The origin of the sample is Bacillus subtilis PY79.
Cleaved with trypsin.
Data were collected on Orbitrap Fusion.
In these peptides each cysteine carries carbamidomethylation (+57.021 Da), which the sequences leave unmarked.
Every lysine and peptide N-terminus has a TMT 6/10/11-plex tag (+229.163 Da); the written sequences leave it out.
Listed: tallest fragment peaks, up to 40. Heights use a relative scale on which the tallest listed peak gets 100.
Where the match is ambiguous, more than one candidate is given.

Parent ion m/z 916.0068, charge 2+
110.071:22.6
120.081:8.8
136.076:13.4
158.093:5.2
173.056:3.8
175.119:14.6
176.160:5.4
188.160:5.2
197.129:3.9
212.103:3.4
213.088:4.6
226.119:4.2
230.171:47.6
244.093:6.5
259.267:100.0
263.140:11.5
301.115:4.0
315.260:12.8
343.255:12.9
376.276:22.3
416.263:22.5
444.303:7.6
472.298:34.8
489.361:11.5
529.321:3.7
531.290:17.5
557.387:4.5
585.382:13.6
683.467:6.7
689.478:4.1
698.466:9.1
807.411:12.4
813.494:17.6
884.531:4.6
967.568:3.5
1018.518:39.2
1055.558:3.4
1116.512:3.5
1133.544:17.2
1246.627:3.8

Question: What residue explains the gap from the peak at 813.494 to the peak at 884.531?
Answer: Taking the difference yields 71.037, in agreement with alanine (A), residue mass 71.037.

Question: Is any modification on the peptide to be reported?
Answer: Yes. To report: deamidation on N5.

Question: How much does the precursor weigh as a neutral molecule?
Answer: 1829.999 Da [(m/z − 1.00728) × 2].

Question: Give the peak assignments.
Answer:
175.119,y_1
416.263,y_3
531.290,y_4
1018.518,y_9
1133.544,y_10
1246.627,y_11
343.255,b_1
472.298,b_2
585.382,b_3
698.466,b_4
813.494,b_5
884.531,b_6
158.093,y_1-NH3
1116.512,y_10-NH3
967.568,b_7-H2O
315.260,a_1
444.303,a_2
557.387,a_3
244.093,internal DQ
230.171,whole tag

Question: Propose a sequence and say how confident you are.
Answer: IEILN[+0.9840]ATLSDDQLR
Certainty: 99%